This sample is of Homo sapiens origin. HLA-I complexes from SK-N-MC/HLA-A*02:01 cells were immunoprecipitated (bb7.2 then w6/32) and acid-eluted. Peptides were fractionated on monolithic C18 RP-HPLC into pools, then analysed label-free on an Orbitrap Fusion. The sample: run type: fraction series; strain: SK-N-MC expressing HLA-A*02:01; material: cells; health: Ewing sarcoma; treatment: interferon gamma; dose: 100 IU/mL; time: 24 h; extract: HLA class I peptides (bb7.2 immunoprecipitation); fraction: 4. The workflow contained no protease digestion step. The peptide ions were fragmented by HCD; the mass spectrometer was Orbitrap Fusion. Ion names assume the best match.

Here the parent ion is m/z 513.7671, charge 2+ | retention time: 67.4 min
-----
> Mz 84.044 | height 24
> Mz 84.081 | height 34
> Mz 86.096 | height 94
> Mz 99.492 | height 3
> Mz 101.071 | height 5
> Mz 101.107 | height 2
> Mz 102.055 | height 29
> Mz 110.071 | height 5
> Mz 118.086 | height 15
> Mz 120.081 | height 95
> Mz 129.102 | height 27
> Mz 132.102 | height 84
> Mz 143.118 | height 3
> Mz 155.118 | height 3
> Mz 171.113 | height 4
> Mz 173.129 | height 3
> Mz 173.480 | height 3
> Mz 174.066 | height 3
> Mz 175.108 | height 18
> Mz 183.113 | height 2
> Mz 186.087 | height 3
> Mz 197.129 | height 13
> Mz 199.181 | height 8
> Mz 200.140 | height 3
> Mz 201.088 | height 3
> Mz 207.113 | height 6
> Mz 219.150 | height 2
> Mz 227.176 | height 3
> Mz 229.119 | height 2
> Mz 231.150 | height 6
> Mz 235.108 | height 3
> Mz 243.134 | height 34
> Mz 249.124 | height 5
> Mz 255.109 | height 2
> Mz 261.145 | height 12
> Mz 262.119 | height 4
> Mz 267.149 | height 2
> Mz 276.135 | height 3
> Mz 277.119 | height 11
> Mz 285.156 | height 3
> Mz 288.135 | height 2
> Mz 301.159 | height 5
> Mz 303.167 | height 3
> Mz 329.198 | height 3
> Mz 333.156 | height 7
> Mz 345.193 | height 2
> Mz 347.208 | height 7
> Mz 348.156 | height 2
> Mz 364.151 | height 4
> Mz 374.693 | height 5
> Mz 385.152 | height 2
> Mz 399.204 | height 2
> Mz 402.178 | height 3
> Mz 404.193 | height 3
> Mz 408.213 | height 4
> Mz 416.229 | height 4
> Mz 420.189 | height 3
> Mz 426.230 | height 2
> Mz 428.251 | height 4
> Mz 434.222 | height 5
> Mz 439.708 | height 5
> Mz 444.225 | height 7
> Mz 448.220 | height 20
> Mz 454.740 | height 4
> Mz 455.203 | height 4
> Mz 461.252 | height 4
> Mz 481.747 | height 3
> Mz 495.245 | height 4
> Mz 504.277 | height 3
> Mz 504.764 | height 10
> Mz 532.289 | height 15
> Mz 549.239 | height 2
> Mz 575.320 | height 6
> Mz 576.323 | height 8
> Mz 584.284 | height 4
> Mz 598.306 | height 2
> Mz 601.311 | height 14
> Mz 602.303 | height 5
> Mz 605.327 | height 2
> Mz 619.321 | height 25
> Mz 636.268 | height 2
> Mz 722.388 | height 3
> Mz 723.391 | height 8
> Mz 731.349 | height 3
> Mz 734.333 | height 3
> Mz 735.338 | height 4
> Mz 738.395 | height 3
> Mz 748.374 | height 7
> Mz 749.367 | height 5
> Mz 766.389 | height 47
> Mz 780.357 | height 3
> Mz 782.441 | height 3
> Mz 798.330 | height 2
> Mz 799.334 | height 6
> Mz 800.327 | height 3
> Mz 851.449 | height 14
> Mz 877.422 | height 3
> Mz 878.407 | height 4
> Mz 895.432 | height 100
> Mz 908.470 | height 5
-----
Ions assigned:
| m/z | ion |
|---|---|
| 895.432 | b8+ |
| 120.081 | Imm-F |
| 86.096 | Imm-L/I |
| 132.102 | y1+ |
| 766.389 | b7+ |
| 84.081 | Imm-K-NH3 |
| 243.134 | y2-H2O+ |
| 102.055 | Imm-E |
| 619.321 | b6+ |
| 84.044 | Imm-E-H2O |
| 448.220 | b8++ |
| 532.289 | b5+ |
| 601.311 | b6-H2O+ |
| 261.145 | y2+ |
| 277.119 | FE internal |
| 504.764 | parent-H2O++ |
| 347.208 | b3+ |
| 748.374 | b7-H2O+ |
| 333.156 | AFN internal |
| 444.225 | b4-NH3+ |
| 207.113 | SF-CO internal |
| 749.367 | b7-NH3+ |
| 301.159 | b6-H2O++ |
| 374.693 | b7-H2O++ |
| 439.708 | b8-NH3++ |
| 249.124 | FE-CO internal |
| 262.119 | FN internal |
| 878.407 | b8-NH3+ |
| 364.151 | SFE internal |
| 461.252 | b4+ |
| 408.213 | y3+ |
| 495.245 | y4+ |
| 329.198 | b3-H2O+ |
| 186.087 | NA internal |
| 877.422 | b8-H2O+ |
| 738.395 | a7+ |
| 235.108 | SF internal |
| 200.140 | b2+ |
| 404.193 | AFNA internal |
| 420.189 | FNAS internal |
| 183.113 | b2-NH3+ |
| 101.107 | a1+ |
Putative peptide: KAFNASFEL
Reliability: very strong
Chemical formula: C48H71N11O14
Calculated monoisotopic mass: 1025.5182 Da
Precursor mass error: +1.4 ppm
Intensity explained: 73%
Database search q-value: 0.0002
Protein match: Bridge-like lipid transfer protein family member 3B (BLTP3B, A0JNW5)
Position in protein: 139-147
Order taken from the database: K1-A2
Likely also present: KVAEFFQGV/2 at m/z 512.78, with y1+ 118.086, y2+ 175.108, y3+ 303.167, b4+ 428.251, b5+ 575.320, b6+ 722.388